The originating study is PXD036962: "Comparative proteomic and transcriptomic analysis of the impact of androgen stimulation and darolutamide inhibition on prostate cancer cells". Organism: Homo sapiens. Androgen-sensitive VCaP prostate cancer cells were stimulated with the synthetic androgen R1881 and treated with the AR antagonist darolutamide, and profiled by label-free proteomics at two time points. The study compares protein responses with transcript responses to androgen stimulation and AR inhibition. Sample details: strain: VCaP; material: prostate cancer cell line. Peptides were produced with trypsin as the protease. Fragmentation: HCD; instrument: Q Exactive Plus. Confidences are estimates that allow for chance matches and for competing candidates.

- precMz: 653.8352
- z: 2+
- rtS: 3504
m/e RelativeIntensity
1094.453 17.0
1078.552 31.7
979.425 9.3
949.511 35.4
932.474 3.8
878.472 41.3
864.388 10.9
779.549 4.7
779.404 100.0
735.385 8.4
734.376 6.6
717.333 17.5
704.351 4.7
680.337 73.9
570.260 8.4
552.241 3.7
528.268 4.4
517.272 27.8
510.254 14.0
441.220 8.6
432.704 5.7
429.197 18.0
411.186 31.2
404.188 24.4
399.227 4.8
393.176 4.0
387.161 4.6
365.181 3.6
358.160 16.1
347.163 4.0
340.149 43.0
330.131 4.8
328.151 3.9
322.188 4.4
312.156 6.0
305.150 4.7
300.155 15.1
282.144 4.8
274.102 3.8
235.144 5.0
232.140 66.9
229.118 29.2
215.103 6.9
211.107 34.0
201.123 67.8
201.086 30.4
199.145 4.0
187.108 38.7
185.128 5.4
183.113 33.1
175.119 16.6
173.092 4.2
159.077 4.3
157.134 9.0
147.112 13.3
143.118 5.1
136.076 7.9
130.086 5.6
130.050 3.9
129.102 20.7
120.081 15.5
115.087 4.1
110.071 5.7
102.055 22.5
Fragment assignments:
* 102.06 = a1
* 136.08 = imm. Y
* 173.09 = internal EA-CO
* 175.12 = y1
* 199.15 = internal VV
* 201.09 = internal EA
* 201.12 = a2
* 211.11 = b2-H2O
* 229.12 = b2
* 232.14 = y2
* 282.14 = internal VEA-H2O
* 300.16 = internal VEA
* 340.15 = b3-H2O
* 347.16 = y3
* 358.16 = b3
* 387.16 = y4-NH3
* 404.19 = y4
* 411.19 = b4-H2O
* 429.20 = b4
* 510.25 = b5-H2O
* 517.27 = y5
* 528.27 = b5
* 680.34 = y6
* 779.40 = y7
* 878.47 = y8
* 932.47 = y9-NH3
* 949.51 = y9
* 1078.55 = y10
Candidate peptides: {"EVEAVVYLGDGR": "99%"}
Modified residues: none; Bond coverage: 10 of 11; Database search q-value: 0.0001; Source protein: 2-(3-amino-3-carboxypropyl)histidine synthase subunit 1 (DPH1, Q9BZG8); Observed mass: 1305.656 Da; Order not fixed by the main ion series: E1-V2
Probable second peptide in the scan: DVDDFFEHER (2+, m/z 654.78): b2 215.10, b3 330.13, y3 441.22, y4 570.26, y5 717.33, y7 979.43, y8 1094.45